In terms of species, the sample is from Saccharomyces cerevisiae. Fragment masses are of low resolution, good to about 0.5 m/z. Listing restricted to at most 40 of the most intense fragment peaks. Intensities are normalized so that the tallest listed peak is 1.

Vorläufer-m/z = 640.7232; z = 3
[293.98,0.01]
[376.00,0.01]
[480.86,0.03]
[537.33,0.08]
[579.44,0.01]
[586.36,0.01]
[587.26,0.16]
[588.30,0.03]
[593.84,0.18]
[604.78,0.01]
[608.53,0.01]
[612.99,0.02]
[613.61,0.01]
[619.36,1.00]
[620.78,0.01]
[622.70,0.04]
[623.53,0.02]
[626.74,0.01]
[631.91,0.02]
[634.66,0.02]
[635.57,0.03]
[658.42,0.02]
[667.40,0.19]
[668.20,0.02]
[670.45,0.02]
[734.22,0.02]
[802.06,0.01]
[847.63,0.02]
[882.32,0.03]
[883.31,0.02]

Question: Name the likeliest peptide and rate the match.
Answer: [TMT6plex]-K[TMT6plex]GQSTLLM[Oxidation]PNK[TMT6plex], probability 99%

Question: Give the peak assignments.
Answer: 537.33 -> b(6)++, 587.26 -> y(3) or b(1), 593.84 -> b(7)++, 634.66 -> parent-H2O+++, 667.40 -> y(10)++ or b(8)++, 734.22 -> y(4)

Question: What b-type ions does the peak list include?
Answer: b6 and b7.

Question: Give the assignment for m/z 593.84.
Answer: m/z: 593.84 | Ion: b(7)++ | Description: the first 7 residues (KGQSTLL), charge 2+

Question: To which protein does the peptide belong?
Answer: Eukaryotic peptide chain release factor GTP-binding subunit (SUP35, P05453), residues 516 to 526.